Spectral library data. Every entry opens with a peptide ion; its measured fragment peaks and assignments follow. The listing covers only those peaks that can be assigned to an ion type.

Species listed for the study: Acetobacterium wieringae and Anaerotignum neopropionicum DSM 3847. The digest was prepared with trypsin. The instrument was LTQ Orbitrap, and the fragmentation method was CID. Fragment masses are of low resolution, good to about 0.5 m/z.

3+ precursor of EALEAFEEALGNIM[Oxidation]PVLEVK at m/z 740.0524
246.3	16	y(2)
375.1	24	y(3)
570.3	17	y(5)-NH3
615.2	16	y(11)²⁺
650.7	24	y(12)²⁺
684.5	85	y(6)
694.6	76	b(13)²⁺
767.7	25	b(14)²⁺
831.5	100	y(7)
832.4	23	y(7) iso1
865.8	13	b(16)²⁺
888.6	20	y(16)²⁺
922.7	24	b(17)²⁺
944.4	21	y(8)
972.4	28	b(9)-H2O
987.1	21	b(18)²⁺
1036.7	81	b(19)²⁺
Posterior probability: 0.99

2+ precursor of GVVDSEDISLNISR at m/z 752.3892
262.3	13	y(2)
375.2	8	y(3)
472.3	3	y(4)-NH3
489.3	49	y(4)
569.4	8	b(6)-H2O
587.3	7	b(6)
602.4	30	y(5)
672.5	3	y(6)-NH3
674.4	14	y(12)²⁺ or a(7)
684.1	6	b(7)-H2O
689.5	100	y(6)
702.3	8	b(7)
703.4	3	b(7) iso1
743.5	11	precursor-H2O²⁺
797.4	16	b(8)-H2O
802.5	18	y(7)
815.3	37	b(8)
884.2	11	b(9)-H2O
902.5	13	b(9)
917.5	28	y(8)
997.3	13	b(10)-H2O
998.2	7	b(10)-H2O iso1
1015.5	25	b(10)
1046.7	13	y(9)
1133.7	14	y(10)
1242.5	31	b(12)
1248.6	21	y(11)
1329.5	14	b(13)
Posterior probability: 0.99

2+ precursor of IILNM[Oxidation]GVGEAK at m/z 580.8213
199.2	10	a(2)
218.2	7	y(2)
227.0	14	b(2)
404.1	13	y(4)
467.9	51	y(9)²⁺
503.4	3	y(5)
560.4	16	y(6)
572.0	32	precursor-H2O²⁺
573.4	3	a(5)
707.4	11	y(7)
757.3	6	b(7)
821.5	30	y(8)
934.4	100	y(9)
1014.5	4	b(10)
Posterior probability: 0.99

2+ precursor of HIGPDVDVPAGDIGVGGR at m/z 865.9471
251.1	6	b(2)
289.1	2	y(3)
290.2	5	b(3)-H2O
308.3	2	b(3)
445.4	2	y(5)
502.2	2	b(5)-H2O
520.4	8	b(5)
558.4	44	y(6)
559.3	3	y(6) iso1
619.3	6	b(6)
673.4	2	y(7)
716.2	4	b(7)-H2O
730.3	4	y(8)
734.4	29	b(7)
735.5	3	b(7) iso1
740.8	4	y(16)²⁺
797.6	7	y(17)²⁺
801.5	4	y(9)
815.4	2	b(8)-H2O
833.5	36	b(8)
834.6	2	b(8) iso1
898.5	69	y(10)
899.6	7	y(10) iso1
997.6	54	y(11)
998.7	7	y(11) iso1
1112.5	22	y(12)
1113.6	2	y(12) iso1
1155.4	3	b(12)-H2O
1173.5	23	b(12)
1174.5	5	b(12) iso1
1211.6	26	y(13)
1212.5	5	y(13) iso1
1326.7	4	y(14)
1423.7	12	y(15)
1424.5	4	y(15) iso1
1480.8	100	y(16)
1499.7	2	b(16)
Posterior probability: 0.99